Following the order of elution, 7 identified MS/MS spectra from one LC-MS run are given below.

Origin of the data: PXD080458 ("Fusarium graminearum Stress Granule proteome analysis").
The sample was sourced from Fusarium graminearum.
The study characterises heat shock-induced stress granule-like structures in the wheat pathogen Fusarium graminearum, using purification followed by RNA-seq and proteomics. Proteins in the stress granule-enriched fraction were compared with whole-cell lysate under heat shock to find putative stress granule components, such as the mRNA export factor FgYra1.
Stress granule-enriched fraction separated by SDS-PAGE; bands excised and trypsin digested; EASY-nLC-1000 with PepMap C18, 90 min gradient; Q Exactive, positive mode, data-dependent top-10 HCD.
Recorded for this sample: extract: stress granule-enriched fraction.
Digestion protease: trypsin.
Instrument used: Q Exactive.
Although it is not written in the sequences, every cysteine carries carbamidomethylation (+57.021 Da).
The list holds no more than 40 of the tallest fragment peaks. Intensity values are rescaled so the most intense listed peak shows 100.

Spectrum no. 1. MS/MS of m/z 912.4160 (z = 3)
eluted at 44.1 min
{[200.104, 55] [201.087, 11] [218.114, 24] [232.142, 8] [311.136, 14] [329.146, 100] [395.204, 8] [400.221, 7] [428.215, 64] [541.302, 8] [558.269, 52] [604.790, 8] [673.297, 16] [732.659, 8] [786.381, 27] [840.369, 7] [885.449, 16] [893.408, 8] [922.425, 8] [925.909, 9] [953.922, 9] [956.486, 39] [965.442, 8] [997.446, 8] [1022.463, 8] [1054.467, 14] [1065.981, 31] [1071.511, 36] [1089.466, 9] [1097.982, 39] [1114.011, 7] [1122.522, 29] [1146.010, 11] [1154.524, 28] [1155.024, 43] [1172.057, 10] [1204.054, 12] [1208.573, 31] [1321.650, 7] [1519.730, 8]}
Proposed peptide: (ac)-SAQVISNSGHEDM(ox)IHDAVLDYYGR 99%
Molecular formula: C116H175N33O42S
From protein: Protein transport protein SEC13 (FUG_LOCUS306136, A0A4E9E917)
Fragment ions: 200.104 = AQ internal, 201.087 = b_2, 232.142 = y_2, 311.136 = b_3-H2O, 329.146 = b_3, 395.204 = y_3, 400.221 = a_4, 428.215 = b_4, 541.302 = b_5, 558.269 = y_4, 604.790 = y_10(2+), 673.297 = y_5, 786.381 = y_6, 885.449 = y_7, 925.909 = b_17(2+), 953.922 = y_16(2+), 956.486 = y_8, 965.442 = y_17-CH4SO(2+), 997.446 = y_17(2+), 1022.463 = y_18-CH4SO(2+), 1054.467 = y_18(2+), 1065.981 = y_19-CH4SO(2+), 1071.511 = y_9, 1089.466 = y_19-NH3(2+), 1097.982 = y_19(2+), 1122.522 = y_20-CH4SO(2+), 1146.010 = y_20-NH3(2+), 1154.524 = y_20(2+), 1155.024 = y_20(2+)+i, 1172.057 = y_21-CH4SO(2+), 1204.054 = y_21(2+), 1208.573 = y_10, 1321.650 = y_11, 1519.730 = y_13-CH4SO

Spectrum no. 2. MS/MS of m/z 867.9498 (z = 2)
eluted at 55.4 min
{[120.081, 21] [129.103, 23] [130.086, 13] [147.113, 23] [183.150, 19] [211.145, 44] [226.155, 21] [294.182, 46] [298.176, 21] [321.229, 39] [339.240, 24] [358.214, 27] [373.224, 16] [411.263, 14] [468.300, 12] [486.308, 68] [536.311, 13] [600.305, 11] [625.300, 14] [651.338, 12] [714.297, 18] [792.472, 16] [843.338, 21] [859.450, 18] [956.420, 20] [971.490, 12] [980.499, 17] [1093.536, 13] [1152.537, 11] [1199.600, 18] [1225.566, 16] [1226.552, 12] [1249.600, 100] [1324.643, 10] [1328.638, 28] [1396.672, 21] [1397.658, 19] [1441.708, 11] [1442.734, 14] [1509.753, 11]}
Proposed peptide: KPLFPGDSEIDEIFK 99%
Molecular formula: C81H123N17O25
Fragment ions: 120.081 = immonium F, 129.103 = y_1-H2O, 130.086 = y_1-NH3, 147.113 = y_1, 183.150 = PL-CO internal, 211.145 = PL internal, 226.155 = b_2, 294.182 = y_2, 321.229 = b_3-H2O, 339.240 = b_3, 358.214 = PLF internal, 468.300 = b_4-H2O, 486.308 = b_4, 536.311 = y_4, 600.305 = b_11(2+), 625.300 = y_11(2+), 651.338 = y_5, 859.450 = p-NH3(2+), 971.490 = b_9, 980.499 = y_8, 1152.537 = y_10, 1199.600 = b_11, 1249.600 = y_11, 1328.638 = b_12, 1396.672 = y_12, 1441.708 = b_13, 1509.753 = y_13

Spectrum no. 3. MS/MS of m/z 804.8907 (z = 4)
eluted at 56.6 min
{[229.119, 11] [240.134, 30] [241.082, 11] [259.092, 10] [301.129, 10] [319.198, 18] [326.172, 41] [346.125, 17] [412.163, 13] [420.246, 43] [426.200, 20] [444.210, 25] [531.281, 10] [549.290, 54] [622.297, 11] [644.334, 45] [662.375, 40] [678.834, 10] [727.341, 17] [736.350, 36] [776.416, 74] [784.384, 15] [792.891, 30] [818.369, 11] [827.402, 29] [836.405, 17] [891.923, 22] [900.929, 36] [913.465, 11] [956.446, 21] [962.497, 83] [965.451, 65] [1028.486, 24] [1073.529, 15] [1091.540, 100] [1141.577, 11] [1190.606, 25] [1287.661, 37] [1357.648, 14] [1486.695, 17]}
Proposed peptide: EKGEPLFSSHMIDLSEEPVEWNIETTAK 99%
Molecular formula: C142H218N34O49S
From protein: Fructose-bisphosphate aldolase (FUG_LOCUS55383, A0A2H3FZY5)
Fragment ions: 229.119 = ID internal, 240.134 = b_2-H2O, 241.082 = EE-H2O internal, 259.092 = EE internal, 301.129 = WN internal, 319.198 = y_3, 326.172 = EPV internal, 346.125 = SEE internal, 420.246 = y_4, 426.200 = b_4-H2O, 444.210 = b_4, 531.281 = y_5-H2O, 549.290 = y_5, 622.297 = b_11(2+), 644.334 = y_11(2+), 662.375 = y_6, 678.834 = b_12(2+), 727.341 = b_13-H2O(2+), 736.350 = b_13(2+), 776.416 = y_7, 784.384 = b_7-NH3, 792.891 = b_14(2+), 827.402 = b_15-H2O(2+), 836.405 = b_15(2+), 891.923 = b_16-H2O(2+), 900.929 = b_16(2+), 956.446 = b_17-H2O(2+), 962.497 = y_8, 965.451 = b_17(2+), 1073.529 = y_9-H2O, 1091.540 = y_9, 1190.606 = y_10, 1287.661 = y_11

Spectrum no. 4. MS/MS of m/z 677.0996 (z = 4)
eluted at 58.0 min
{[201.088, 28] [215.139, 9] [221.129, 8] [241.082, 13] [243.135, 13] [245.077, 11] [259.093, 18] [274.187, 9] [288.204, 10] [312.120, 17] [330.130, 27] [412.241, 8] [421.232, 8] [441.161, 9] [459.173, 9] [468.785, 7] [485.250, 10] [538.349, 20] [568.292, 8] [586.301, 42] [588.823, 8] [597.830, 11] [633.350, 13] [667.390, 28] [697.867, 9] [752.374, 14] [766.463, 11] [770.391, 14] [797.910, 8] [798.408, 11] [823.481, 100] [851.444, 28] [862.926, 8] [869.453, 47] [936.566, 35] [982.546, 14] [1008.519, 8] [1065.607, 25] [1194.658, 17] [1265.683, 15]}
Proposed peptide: TFVHTPSVIEAEEAEEIGVEHLLR 99%
Molecular formula: C120H189N31O40
From protein: MPN domain-containing protein (FUG_LOCUS296858, A0A2H3H4D1)
Fragment ions: 201.088 = EA internal, 215.139 = IE-CO internal, 221.129 = a_2, 241.082 = EE-H2O internal, 243.135 = IE internal, 259.093 = EE internal, 288.204 = y_2, 312.120 = EAE-H2O internal, 330.130 = EAE internal, 412.241 = y_7(2+), 459.173 = EAEE internal, 468.785 = y_8(2+), 485.250 = b_4, 538.349 = y_4, 568.292 = b_5-H2O, 586.301 = b_5, 588.823 = y_10-H2O(2+), 597.830 = y_10(2+), 633.350 = y_11(2+), 667.390 = y_5, 697.867 = y_12(2+), 752.374 = b_7-H2O, 766.463 = y_6, 770.391 = b_7, 797.910 = y_14(2+), 798.408 = y_14(2+)+i, 823.481 = y_7, 851.444 = b_8-H2O, 869.453 = b_8, 936.566 = y_8, 982.546 = b_9, 1065.607 = y_9, 1194.658 = y_10, 1265.683 = y_11

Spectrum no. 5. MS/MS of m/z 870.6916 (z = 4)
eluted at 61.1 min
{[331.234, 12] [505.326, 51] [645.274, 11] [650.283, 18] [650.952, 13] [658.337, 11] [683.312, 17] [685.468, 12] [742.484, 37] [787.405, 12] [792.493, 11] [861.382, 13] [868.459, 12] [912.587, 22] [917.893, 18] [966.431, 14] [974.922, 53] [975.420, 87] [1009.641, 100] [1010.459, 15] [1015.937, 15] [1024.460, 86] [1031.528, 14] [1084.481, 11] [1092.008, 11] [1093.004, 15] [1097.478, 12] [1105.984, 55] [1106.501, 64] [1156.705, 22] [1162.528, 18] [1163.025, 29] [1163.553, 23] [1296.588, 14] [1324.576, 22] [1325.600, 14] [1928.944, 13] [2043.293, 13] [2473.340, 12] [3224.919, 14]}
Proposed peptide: FGDETHHTVYHPNQGNNVYIFPGLGLGAILAK 90%
Molecular formula: C160H235N43O45
From protein: Uncharacterized protein (FUG_LOCUS122181, A0A2H3HTS4)
Fragment ions: 331.234 = y_3, 505.326 = y_11(2+), 650.283 = b_17(3+), 683.312 = b_18(3+), 685.468 = y_7, 742.484 = y_8, 912.587 = y_10, 917.893 = b_16(2+), 974.922 = b_17(2+), 975.420 = b_17(2+)+i, 1009.641 = y_11, 1015.937 = b_18-NH3(2+), 1024.460 = b_9, 1097.478 = b_19-NH3(2+), 1105.984 = b_19(2+), 1156.705 = y_12, 1162.528 = b_20(2+), 1163.025 = b_20(2+)+i, 1324.576 = b_11

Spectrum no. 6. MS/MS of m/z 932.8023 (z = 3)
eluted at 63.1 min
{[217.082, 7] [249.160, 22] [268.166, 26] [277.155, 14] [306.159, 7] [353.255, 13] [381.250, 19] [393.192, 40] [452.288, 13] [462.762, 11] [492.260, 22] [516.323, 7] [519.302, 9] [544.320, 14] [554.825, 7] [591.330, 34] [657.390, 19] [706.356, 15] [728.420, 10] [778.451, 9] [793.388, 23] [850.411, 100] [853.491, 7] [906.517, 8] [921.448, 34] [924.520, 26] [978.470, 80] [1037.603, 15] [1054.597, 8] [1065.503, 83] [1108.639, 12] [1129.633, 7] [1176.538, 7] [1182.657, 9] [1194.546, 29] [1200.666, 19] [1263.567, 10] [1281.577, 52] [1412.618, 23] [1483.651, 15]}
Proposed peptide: YLPGLIAGTSVGALAMSESGAGSDVVSMR 99%
Molecular formula: C119H198N32O41S2
From protein: Uncharacterized protein (FUG_LOCUS623, A0A2H3FLG1)
Fragment ions: 217.082 = SE internal, 249.160 = a_2, 268.166 = LPG internal, 277.155 = b_2, 306.159 = y_2, 381.250 = LPGL internal, 393.192 = y_3, 452.288 = PGLIA internal, 492.260 = y_4, 591.330 = y_5, 706.356 = y_6, 793.388 = y_7, 850.411 = y_8, 921.448 = y_9, 978.470 = y_10, 1054.597 = b_11-H2O, 1065.503 = y_11, 1129.633 = b_12, 1176.538 = y_12-H2O, 1182.657 = b_13-H2O, 1194.546 = y_12, 1200.666 = b_13, 1263.567 = y_13-H2O, 1281.577 = y_13, 1412.618 = y_14, 1483.651 = y_15

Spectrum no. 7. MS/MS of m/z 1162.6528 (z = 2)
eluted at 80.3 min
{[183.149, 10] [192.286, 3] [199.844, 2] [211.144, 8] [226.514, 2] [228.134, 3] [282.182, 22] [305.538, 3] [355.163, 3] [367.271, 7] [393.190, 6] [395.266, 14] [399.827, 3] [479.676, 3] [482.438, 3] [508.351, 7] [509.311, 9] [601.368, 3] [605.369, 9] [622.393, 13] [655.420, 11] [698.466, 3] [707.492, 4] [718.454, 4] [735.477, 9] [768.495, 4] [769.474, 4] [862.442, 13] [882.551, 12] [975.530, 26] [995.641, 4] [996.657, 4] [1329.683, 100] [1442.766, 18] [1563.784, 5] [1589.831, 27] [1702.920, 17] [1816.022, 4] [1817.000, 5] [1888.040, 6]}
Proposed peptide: NLPIALIFLPAADIPTFVGEGR 90%
Molecular formula: C110H174N26O29
From protein: ATP phosphoribosyltransferase (FUG_LOCUS580644, A0A2H3G4L5)
Fragment ions: 183.149 = LP-CO internal, 211.144 = LP internal, 228.134 = b_2, 282.182 = PIA internal, 355.163 = PAAD internal, 395.266 = LPIA internal, 508.351 = PIALI internal, 509.311 = b_5, 605.369 = b_6-NH3, 622.393 = b_6, 655.420 = PIALIF internal, 718.454 = b_7-NH3, 735.477 = b_7, 862.442 = y_8, 882.551 = b_8, 975.530 = y_9, 995.641 = b_9, 1329.683 = y_13, 1442.766 = y_14, 1589.831 = y_15, 1702.920 = y_16, 1816.022 = y_17